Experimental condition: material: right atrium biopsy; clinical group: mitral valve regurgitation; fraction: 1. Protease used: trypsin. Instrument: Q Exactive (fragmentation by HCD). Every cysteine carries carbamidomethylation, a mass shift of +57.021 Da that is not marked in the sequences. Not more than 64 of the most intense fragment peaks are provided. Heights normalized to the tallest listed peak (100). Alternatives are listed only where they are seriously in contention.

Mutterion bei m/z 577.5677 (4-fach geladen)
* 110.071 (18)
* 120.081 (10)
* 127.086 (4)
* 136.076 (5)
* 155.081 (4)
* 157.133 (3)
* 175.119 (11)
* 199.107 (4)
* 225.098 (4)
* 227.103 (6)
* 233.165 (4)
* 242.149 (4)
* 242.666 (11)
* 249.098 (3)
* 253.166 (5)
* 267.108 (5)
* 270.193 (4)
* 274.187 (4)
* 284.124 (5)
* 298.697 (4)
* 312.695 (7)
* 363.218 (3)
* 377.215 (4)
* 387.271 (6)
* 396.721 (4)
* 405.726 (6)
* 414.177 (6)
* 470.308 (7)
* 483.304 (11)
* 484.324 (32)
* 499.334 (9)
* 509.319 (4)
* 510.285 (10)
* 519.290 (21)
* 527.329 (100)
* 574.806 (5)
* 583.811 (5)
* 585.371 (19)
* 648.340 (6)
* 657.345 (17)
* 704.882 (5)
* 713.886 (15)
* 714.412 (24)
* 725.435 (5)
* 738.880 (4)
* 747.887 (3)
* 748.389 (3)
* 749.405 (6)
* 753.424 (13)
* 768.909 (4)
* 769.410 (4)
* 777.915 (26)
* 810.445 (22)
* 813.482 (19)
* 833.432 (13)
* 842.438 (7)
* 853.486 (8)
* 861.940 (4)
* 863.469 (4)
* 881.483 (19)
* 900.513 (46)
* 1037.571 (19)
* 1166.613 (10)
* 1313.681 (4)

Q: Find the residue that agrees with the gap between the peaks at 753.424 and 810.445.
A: Gap of 57.021 observed, consistent with residue mass 57.021 for glycine (G).

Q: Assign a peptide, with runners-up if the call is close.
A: LRVTGPEGALFEHSVETPLVR - high

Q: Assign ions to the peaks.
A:
175.119 → y1
274.187 → y2
387.271 → y3
484.324 → y4
242.666 → y4 2+
585.371 → y5
714.412 → y6
813.482 → y7
900.513 → y8
1037.571 → y9
519.290 → y9 2+
1166.613 → y10
583.811 → y10 2+
1313.681 → y11
657.345 → y11 2+
713.886 → y12 2+
749.405 → y13 2+
777.915 → y14 2+
842.438 → y15 2+
270.193 → b2
470.308 → b4
527.329 → b5
312.695 → b6 2+
753.424 → b7
377.215 → b7 2+
810.445 → b8
405.726 → b8 2+
881.483 → b9
747.887 → b14 2+
861.940 → b16 2+
510.285 → y9-H2O 2+
574.806 → y10-H2O 2+
648.340 → y11-H2O 2+
704.882 → y12-H2O 2+
768.909 → y14-H2O 2+
769.410 → y14-NH3 2+
833.432 → y15-H2O 2+
253.166 → b2-NH3
127.086 → b2-NH3 2+
509.319 → b5-H2O
396.721 → b8-H2O 2+
863.469 → b9-H2O
738.880 → b14-H2O 2+
499.334 → a5
853.486 → a9
155.081 → internal-GP
199.107 → internal-TP
225.098 → internal-HS
227.103 → internal-PE
242.149 → internal-GAL
249.098 → internal-EH-H2O
267.108 → internal-EH
284.124 → internal-GPE
414.177 → internal-FEH
110.071 → immonium H
120.081 → immonium F
748.389 → b14 2+ M+1

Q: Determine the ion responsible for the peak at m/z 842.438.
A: m/z: 842.438 | Ion: y15 2+ | Description: the last 15 residues (EGALFEHSVETPLVR), charge 2+

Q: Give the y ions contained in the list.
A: y1, y2, y3, y4, y5, y6, y7, y8, y9, y10, y11, y12, y13, y14 and y15.

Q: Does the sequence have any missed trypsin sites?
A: Missed cleavage count: 1; located after R2.

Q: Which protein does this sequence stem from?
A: Gamma-sarcoglycan (SGCG, Q13326), residues 165 to 185.